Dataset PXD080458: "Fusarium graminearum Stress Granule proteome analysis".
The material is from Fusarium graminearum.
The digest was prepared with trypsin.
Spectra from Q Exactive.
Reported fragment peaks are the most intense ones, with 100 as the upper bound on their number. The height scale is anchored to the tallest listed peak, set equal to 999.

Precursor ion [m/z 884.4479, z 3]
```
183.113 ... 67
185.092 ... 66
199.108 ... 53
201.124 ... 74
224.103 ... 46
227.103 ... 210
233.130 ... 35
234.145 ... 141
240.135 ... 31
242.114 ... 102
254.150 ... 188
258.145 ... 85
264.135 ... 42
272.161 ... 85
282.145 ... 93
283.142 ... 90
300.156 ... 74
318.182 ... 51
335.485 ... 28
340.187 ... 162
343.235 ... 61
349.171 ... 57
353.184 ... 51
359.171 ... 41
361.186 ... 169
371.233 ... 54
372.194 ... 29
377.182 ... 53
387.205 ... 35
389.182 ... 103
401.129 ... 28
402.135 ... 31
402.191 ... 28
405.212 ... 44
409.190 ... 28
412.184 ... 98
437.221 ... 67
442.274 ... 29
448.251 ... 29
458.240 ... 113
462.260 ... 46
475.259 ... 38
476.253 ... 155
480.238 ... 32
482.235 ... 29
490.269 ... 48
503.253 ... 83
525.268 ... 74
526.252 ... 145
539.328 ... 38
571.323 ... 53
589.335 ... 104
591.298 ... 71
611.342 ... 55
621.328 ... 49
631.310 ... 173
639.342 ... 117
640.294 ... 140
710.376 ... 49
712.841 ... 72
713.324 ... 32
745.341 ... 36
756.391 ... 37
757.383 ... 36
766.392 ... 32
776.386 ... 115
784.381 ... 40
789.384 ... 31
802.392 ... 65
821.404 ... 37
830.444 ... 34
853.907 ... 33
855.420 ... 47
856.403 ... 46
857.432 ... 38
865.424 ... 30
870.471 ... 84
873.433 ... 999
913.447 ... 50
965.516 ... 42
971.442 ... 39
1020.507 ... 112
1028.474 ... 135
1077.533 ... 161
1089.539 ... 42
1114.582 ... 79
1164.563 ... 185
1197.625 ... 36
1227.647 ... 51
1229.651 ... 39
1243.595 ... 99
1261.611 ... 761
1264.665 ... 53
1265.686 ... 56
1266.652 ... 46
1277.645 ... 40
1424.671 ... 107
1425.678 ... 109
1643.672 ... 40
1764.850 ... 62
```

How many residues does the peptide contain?
25 amino acid residues.

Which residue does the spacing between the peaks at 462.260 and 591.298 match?
The difference is 129.038, which corresponds to glutamate (E), residue mass 129.043.

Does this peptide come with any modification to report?
No modifications to list.

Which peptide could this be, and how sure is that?
ISAVFAPTTPEIYPSGFPGQEIDSK (0.99)

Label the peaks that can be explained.
* 234.145 = y2
* 349.171 = y3
* 462.260 = y4
* 591.298 = y5
* 776.386 = y7
* 873.433 = y8
* 437.221 = y8 2+
* 1020.507 = y9
* 1077.533 = y10
* 1164.563 = y11
* 1261.611 = y12
* 631.310 = y12 2+
* 1424.671 = y13
* 712.841 = y13 2+
* 201.124 = b2
* 272.161 = b3
* 371.233 = b4
* 589.335 = b6
* 1114.582 = b11
* 1227.647 = b12
* 855.420 = y8-H2O
* 856.403 = y8-NH3
* 1243.595 = y12-H2O
* 183.113 = b2-H2O
* 254.150 = b3-H2O
* 571.323 = b6-H2O
* 870.471 = b9-H2O
* 343.235 = a4
* 185.092 = int PS
* 199.108 = int PT
* 224.103 = int PSG-H2O
* 227.103 = int PE
* 240.135 = int SAV-H2O
* 242.114 = int PSG
* 258.145 = int SAV
* 282.145 = int PTT-H2O
* 283.142 = int PGQ
* 300.156 = int PTT
* 318.182 = int AVF
* 340.187 = int PEI
* 359.171 = int GFPG
* 389.182 = int PSGF
* 405.212 = int SAVF
* 412.184 = int PGQE
* 503.253 = int PEIY
* 525.268 = int PGQEI
* 526.252 = int PTTPE
* 639.342 = int PTTPEI
* 640.294 = int PGQEID
* 1425.678 = y13 13C